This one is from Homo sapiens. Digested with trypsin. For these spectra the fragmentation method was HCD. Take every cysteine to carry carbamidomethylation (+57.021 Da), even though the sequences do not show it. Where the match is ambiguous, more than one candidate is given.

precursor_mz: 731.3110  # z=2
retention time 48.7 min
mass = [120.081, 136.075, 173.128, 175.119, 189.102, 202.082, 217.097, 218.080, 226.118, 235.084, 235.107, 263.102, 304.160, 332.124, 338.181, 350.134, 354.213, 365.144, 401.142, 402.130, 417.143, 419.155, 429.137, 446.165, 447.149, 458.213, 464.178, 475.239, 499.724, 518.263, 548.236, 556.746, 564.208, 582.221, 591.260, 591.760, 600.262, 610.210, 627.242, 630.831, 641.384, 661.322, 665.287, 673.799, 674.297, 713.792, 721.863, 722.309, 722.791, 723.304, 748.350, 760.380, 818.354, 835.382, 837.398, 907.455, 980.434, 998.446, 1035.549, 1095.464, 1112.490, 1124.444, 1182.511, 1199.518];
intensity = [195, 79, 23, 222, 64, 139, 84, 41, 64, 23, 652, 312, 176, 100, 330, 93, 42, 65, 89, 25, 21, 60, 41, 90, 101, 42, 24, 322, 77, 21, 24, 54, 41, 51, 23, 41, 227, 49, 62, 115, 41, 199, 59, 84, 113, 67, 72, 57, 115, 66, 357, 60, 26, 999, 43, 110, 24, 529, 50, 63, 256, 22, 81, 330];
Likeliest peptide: N(+0.98)FSNYSSWHYR 99%
Precursor mass error: -2.4 ppm; Explained intensity: 80%; Bonds covered: 10 of 10; Protein: Geranylgeranyl transferase type-2 subunit alpha (RABGGTA, Q92696); Organism: Homo sapiens; Order not shown by the fragments: none
Fragment matches: 175.119 = y1, 338.181 = y2, 475.239 = y3, 661.322 = y4, 748.350 = y5, 835.382 = y6, 998.446 = y7, 499.724 = y7 2+, 1112.490 = y8, 556.746 = y8 2+, 1199.518 = y9, 600.262 = y9 2+, 673.799 = y10 2+, 263.102 = b2, 350.134 = b3, 464.178 = b4, 627.242 = b5, 1124.444 = b9, 458.213 = y3-NH3, 818.354 = y6-NH3, 980.434 = y7-H2O, 1095.464 = y8-NH3, 548.236 = y8-NH3 2+, 591.260 = y9-H2O 2+, 665.287 = y10-NH3 2+, 332.124 = b3-H2O, 446.165 = b4-H2O, 447.149 = b4-NH3, 610.210 = b5-NH3, 235.107 = a2, 722.309 = precursor-H2O 2+, 722.791 = precursor-NH3 2+, 202.082 = SN internal, 365.144 = SNY internal, 120.081 = immonium F, 136.075 = immonium Y, 674.297 = y10 2+ iso1